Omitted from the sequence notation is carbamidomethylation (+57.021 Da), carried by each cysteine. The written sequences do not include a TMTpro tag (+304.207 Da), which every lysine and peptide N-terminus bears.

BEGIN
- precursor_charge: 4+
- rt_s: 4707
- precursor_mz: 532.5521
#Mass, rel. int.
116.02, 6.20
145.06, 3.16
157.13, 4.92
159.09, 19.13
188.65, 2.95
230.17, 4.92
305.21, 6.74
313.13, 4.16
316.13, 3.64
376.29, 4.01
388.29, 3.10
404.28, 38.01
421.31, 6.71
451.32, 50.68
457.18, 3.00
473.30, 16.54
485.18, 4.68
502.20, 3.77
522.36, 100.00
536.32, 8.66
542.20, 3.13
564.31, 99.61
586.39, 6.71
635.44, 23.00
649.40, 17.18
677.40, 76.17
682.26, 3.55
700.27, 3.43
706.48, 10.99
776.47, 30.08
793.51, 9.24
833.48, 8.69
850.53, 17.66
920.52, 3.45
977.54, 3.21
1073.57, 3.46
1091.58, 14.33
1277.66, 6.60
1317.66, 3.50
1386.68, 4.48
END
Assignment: VCIVGSGNWGSAIAK
Match confidence: 99%
PTMs: only the fixed ones
Formula: C82[13C]14H157N21[15N]4O26S
Theoretical neutral mass: 2126.1803 Da
Share of listed intensity explained: 87%
Bond coverage: 14 of 14
From protein: Glycerol-3-phosphate dehydrogenase [NAD(+)], cytoplasmic (Gpd1, O35077)
Species: Rattus norvegicus
Stretches of unproven order: none
Explained peaks: y2 = 522.36, b2 = 564.31, b3 = 677.40, y1 = 451.32, b1 = 404.28, b4 = 776.47, y3 = 635.44, Imm-W = 159.09, y6 = 850.53, a3 = 649.40, b8 = 1091.58, y4 = 706.48, y5 = 793.51, b5 = 833.48, a2 = 536.32, whole tag = 305.21, b9 = 1277.66, a1 = 376.29, internal GSGN = 316.13, b10-NH3 = 1317.66, b8-H2O = 1073.57, b6 = 920.52, b7 = 977.54, internal GS = 145.06

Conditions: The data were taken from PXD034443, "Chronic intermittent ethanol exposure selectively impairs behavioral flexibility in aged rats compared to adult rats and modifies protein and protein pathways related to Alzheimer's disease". Source species: Rattus norvegicus. Sample details: material: hippocampus; time: young adult (8 weeks old at start); tmt mix: ethanol gavage and water gavage rats; fraction: 18. Digestion enzyme: trypsin. Instrument = Q Exactive HF.